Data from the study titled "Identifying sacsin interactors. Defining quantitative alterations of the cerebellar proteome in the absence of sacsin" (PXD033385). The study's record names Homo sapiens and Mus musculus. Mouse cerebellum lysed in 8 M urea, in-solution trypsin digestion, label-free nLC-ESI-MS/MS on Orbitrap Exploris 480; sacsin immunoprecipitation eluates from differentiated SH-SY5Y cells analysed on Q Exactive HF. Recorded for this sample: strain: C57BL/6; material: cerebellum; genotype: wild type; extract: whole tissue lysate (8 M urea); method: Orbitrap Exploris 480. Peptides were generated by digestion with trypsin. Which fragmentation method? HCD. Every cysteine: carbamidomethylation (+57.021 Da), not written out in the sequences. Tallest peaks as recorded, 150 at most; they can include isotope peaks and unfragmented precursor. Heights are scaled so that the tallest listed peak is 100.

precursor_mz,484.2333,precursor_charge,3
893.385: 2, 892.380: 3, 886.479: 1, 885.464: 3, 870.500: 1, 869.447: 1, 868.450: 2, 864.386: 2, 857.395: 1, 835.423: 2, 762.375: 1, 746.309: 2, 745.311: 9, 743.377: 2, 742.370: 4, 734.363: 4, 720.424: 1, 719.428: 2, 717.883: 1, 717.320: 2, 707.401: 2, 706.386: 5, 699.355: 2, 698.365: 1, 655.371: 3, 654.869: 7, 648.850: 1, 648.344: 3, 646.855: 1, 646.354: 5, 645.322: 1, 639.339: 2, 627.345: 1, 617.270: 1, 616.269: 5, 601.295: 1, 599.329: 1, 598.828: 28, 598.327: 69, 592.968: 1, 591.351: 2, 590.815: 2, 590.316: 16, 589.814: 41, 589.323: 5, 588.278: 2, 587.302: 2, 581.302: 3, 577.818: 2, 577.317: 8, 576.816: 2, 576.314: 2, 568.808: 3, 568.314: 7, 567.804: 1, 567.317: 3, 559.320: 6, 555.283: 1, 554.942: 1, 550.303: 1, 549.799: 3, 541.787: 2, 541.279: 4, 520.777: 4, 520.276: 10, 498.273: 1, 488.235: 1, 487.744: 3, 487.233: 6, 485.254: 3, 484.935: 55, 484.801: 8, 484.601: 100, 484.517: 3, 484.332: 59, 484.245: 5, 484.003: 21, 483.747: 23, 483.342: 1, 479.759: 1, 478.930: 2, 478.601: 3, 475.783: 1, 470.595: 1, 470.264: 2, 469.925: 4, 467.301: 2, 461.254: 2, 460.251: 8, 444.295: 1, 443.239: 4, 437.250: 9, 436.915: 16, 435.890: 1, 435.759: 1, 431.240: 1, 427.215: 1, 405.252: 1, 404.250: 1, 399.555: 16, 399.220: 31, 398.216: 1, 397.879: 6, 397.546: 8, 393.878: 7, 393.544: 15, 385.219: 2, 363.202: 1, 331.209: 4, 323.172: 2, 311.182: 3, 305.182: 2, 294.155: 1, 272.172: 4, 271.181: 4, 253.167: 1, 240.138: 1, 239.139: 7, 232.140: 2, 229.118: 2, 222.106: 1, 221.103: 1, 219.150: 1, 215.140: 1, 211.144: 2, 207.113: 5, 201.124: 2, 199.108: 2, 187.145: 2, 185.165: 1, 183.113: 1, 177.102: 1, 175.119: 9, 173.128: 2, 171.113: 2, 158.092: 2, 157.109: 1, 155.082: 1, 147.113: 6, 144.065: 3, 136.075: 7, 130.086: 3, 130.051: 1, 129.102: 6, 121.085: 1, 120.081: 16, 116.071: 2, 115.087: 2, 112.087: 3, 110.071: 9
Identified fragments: 175.119 y1, 232.140 y2, 331.209 y3, 460.251 y4, 559.320 y5, 706.386 y6, 835.423 y7, 616.269 b5, 745.311 b6, 892.380 b7, 157.109 y1-18, 158.092 y1-17, 717.320 a6, 864.386 a7, 112.087 imm(R-17), 120.081 imm(F), 121.085 imm(F) 13C, 461.254 y4 13C, 617.270 b5 13C, 746.309 b6 13C, 893.385 b7 13C
Proposed sequence: RSENEEFVEVGR, very strong
Molecular formula: C60H95N19O23
Precursor error: -4.6 ppm
Bond coverage: 7 of 11
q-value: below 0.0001
Neutral mass: 1449.678 Da
Order not fixed by the main ion series: R1-E5